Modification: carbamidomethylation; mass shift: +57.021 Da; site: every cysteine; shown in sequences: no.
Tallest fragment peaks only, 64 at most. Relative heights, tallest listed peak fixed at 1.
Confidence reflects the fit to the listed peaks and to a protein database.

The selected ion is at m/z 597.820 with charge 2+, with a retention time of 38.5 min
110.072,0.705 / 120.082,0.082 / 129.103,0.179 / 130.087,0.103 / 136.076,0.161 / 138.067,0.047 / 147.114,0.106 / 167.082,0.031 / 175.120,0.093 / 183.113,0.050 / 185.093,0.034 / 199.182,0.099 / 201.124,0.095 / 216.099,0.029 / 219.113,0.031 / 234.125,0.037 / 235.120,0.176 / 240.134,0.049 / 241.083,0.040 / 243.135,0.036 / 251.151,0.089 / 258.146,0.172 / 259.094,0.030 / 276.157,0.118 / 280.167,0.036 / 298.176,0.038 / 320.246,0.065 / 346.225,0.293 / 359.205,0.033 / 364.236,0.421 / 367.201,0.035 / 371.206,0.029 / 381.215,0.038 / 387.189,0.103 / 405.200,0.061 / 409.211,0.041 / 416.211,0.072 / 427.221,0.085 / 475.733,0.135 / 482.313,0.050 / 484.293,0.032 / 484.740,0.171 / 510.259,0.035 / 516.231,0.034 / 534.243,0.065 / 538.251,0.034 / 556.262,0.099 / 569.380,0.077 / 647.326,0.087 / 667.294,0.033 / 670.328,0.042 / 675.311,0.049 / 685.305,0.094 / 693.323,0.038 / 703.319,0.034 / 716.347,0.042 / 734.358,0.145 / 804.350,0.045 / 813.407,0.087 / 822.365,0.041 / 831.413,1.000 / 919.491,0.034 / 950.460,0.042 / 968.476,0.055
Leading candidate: LLHPSLEEEK, probability 0.90
Share of listed intensity explained: 80% | Bond coverage: 8 of 9 | From protein: Ribosomal protein eS27-like (RPS27L, Q71UM5) | Location: 7-16 | Species: Homo sapiens
Identified fragments:
110.072,0.705 imm. H / 120.082,0.082 n/a / 129.103,0.179 y1-H2O / 130.087,0.103 y1-NH3 / 136.076,0.161 n/a / 138.067,0.047 n/a / 147.114,0.106 y1 / 167.082,0.031 internal-PS-H2O / 175.120,0.093 n/a / 183.113,0.050 internal-SL-H2O / 185.093,0.034 internal-PS / 199.182,0.099 a2 / 201.124,0.095 internal-SL / 216.099,0.029 n/a / 219.113,0.031 n/a / 234.125,0.037 n/a / 235.120,0.176 internal-HP / 240.134,0.049 n/a / 241.083,0.040 internal-EE-H2O / 243.135,0.036 internal-LE / 251.151,0.089 internal-LH / 258.146,0.172 y2-H2O / 259.094,0.030 internal-EE / 276.157,0.118 y2 / 280.167,0.036 internal-PSL-H2O / 298.176,0.038 internal-PSL / 320.246,0.065 n/a / 346.225,0.293 b3-H2O / 359.205,0.033 n/a / 364.236,0.421 b3 / 367.201,0.035 n/a / 371.206,0.029 n/a / 381.215,0.038 n/a / 387.189,0.103 y3-H2O / 405.200,0.061 y3 / 409.211,0.041 n/a / 416.211,0.072 y7^2+ / 427.221,0.085 internal-PSLE / 475.733,0.135 y8-H2O^2+ / 482.313,0.050 n/a / 484.293,0.032 n/a / 484.740,0.171 y8^2+ / 510.259,0.035 n/a / 516.231,0.034 y4-H2O / 534.243,0.065 y4 / 538.251,0.034 n/a / 556.262,0.099 internal-PSLEE / 569.380,0.077 n/a / 647.326,0.087 y5 / 667.294,0.033 n/a / 670.328,0.042 n/a / 675.311,0.049 n/a / 685.305,0.094 internal-PSLEEE / 693.323,0.038 n/a / 703.319,0.034 n/a / 716.347,0.042 y6-H2O / 734.358,0.145 y6 / 804.350,0.045 n/a / 813.407,0.087 y7-H2O / 822.365,0.041 n/a / 831.413,1.000 y7 / 919.491,0.034 b8 / 950.460,0.042 y8-H2O / 968.476,0.055 y8

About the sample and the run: Sample source (organism): Homo sapiens. Note that fragmentation was by HCD.